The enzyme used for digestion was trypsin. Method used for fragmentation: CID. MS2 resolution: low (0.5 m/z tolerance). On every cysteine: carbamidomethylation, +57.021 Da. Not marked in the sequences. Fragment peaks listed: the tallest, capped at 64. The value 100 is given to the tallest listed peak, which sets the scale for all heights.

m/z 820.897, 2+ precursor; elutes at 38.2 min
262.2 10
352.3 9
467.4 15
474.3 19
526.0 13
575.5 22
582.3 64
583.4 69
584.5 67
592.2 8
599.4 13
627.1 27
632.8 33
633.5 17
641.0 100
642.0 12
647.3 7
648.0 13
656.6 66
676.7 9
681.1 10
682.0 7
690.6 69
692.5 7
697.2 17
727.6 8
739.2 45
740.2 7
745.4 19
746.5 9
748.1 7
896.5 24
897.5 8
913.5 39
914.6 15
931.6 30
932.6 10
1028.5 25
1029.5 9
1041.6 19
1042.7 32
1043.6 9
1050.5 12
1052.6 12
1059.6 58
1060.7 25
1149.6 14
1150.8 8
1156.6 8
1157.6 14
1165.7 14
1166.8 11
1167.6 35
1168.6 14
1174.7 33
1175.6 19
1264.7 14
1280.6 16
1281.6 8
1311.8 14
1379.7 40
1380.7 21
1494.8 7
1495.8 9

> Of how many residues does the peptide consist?
14 residues.

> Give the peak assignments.
y2 (262.2), b4 (467.4), y4 (474.3), b5 (582.3), b11^2 (641.0), y11-H2O^2 (647.3), y11^2 (656.6), b12^2 (690.6), b6-H2O (692.5), y6-H2O (727.6), y6 (745.4), y6 M+1 (746.5), b13^2 (748.1), b8 (896.5), b8 M+1 (897.5), y8 (931.6), y8 M+1 (932.6), y9-H2O (1041.6), b9 (1052.6), y9 (1059.6), y9 M+1 (1060.7), b10-H2O (1149.6), b10-H2O M+1 (1150.8), y10-H2O (1156.6), y10-NH3 (1157.6), b10 (1167.6), b10 M+1 (1168.6), y10 (1174.7), y10 M+1 (1175.6), b11 (1280.6), b11 M+1 (1281.6), y11 (1311.8), b12 (1379.7), b12 M+1 (1380.7), b13 (1494.8)

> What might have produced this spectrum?
TEVHDQGERDLVDK
P(correct): 99%

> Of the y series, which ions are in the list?
y2, y4, y6, y8, y9, y10 and y11.